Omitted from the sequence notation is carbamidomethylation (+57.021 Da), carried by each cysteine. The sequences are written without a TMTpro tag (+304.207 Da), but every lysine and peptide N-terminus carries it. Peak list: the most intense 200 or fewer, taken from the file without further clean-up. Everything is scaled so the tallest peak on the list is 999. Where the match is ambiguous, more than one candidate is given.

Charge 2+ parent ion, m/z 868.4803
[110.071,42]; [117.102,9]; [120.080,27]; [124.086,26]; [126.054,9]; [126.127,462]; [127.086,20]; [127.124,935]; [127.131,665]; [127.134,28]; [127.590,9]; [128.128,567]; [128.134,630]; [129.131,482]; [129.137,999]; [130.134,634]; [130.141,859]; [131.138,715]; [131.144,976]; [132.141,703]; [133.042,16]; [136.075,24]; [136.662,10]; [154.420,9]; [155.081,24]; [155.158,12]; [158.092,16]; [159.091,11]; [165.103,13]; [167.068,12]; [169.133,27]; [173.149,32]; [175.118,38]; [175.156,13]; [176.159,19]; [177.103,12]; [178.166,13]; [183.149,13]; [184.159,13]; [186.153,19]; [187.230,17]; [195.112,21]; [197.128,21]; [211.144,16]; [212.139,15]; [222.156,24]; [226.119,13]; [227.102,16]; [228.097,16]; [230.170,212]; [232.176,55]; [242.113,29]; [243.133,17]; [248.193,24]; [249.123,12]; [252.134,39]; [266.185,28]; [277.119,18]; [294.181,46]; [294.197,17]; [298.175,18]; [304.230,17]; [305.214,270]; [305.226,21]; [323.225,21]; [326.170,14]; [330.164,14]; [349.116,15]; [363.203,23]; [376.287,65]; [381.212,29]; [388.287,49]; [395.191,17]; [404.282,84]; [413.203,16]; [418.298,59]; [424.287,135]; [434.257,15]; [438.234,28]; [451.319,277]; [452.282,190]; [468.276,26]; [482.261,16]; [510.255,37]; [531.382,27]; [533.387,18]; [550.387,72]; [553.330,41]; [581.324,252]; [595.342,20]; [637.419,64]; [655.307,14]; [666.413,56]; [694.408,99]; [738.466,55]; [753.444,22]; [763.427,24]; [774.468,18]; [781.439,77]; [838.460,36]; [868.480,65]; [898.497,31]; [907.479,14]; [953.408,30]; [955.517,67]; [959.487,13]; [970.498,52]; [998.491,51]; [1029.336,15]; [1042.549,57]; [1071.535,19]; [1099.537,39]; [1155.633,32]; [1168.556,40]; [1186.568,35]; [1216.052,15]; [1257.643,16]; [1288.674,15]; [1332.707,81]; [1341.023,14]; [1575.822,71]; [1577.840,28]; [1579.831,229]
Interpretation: FELSGCTSVK (prob. 0.99)
Mods: only the fixed ones; Theoretical neutral mass: 1734.9472 Da; Error: -0.6 ppm; Intensity explained: 83%; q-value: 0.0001; Residues whose order the peaks leave open: none
Labelled peaks: y_1 451.319 | y_2 550.387 | y_3 637.419 | y_4 738.466 | y_5 898.497 | y_6 955.517 | y_7 1042.549 | y_8 1155.633 | b_1 452.282 | b_2 581.324 | b_3 694.408 | b_4 781.439 | b_5 838.460 | b_6 998.491 | b_7 1099.537 | b_8 1186.568 | b_4-H2O 763.427 | b_8-H2O 1168.556 | a_1 424.287 | a_2 553.330 | a_3 666.413 | a_4 753.444 | a_6 970.498 | prec²⁺ 868.480 | int. EL 243.133 | int. ELS 330.164 | int. CTS 349.116 | imm. F 120.080 | imm. C(cam) 133.042 | whole tag 305.214 | tag reporter 126.127 | tag reporter 127.124 | tag reporter 127.131 | tag reporter 127.134 | tag reporter 128.128 | tag reporter 128.134 | tag reporter 129.131 | tag reporter 129.137 | tag reporter 130.134 | tag reporter 130.141 | tag reporter 131.138 | tag reporter 131.144 | tag reporter 132.141

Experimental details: The sample comes from Mus musculus. Conditions of this sample: material: chondrocytes; extract: total protein (unenriched); fraction: 11. The proteins had been digested by trypsin. The instrument in this experiment was Orbitrap Fusion Lumos.